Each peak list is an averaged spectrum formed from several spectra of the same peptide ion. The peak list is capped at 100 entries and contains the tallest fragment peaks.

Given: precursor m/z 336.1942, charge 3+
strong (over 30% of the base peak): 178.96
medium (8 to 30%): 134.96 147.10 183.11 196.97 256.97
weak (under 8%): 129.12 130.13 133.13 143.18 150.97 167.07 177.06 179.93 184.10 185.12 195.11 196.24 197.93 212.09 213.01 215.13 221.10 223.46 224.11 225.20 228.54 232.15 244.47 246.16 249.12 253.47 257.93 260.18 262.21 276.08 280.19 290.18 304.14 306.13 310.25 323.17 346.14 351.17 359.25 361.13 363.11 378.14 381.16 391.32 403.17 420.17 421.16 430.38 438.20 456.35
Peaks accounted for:
129.12  y1-H2O
147.10  y1
246.16  y2
359.25  y3
438.20  b4
456.35  y4
Call: DQHGIPLVK (confidence 0.90)
Calculated monoisotopic mass: 1005.5607 Da
Organism: Zea mays
Order not shown by the fragments: D1-G4

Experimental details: This one is from Zea mays. How were the ions fragmented? By HCD. Fragment masses are of low resolution, good to about 0.5 m/z.